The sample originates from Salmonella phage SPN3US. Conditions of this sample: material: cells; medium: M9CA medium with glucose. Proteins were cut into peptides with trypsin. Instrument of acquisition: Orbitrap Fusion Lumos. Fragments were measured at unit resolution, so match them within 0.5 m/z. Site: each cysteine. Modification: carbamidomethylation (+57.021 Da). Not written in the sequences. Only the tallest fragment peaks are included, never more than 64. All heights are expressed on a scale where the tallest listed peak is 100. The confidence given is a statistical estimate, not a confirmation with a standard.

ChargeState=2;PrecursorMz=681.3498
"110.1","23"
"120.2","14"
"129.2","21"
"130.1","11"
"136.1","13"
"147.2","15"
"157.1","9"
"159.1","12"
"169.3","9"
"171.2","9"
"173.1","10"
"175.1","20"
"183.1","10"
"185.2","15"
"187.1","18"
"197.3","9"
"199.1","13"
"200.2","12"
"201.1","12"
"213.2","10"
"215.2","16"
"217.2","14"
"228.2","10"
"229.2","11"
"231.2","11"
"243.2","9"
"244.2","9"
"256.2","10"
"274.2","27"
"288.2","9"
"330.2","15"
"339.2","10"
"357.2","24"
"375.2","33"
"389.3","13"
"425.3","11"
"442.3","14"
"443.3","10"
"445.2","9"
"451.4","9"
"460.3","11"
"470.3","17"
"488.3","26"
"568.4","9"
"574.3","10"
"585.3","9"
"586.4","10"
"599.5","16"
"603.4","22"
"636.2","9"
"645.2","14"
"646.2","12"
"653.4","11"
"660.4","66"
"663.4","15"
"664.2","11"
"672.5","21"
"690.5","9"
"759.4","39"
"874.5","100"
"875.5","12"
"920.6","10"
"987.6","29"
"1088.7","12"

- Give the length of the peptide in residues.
  Length: 13 residues.

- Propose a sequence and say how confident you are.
  TGDTIDVGDVTLR [0.99]

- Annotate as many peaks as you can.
  874.5 [y8], 660.4 [y6], 759.4 [y7], 375.2 [b4], 987.6 [y9], 274.2 [b3], 488.3 [b5 or y4], 357.2 [b4-H2O], 603.4 [y5], 672.5 [prec-H2O²⁺], 175.1 [y1], 470.3 [b5-H2O], 389.3 [y3], 875.5 [y8+i], 1088.7 [y10], 159.1 [b2], 460.3 [a5], 256.2 [b3-H2O], 157.1 [y1-H2O], 288.2 [y2], 585.3 [b6-H2O]

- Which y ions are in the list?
  y1, y2, y3, y5, y6, y7, y8, y9 and y10.

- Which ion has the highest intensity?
  The ion observed at m/z 874.5 is y8. It represents the last 8 residues (DVGDVTLR), charge 1+.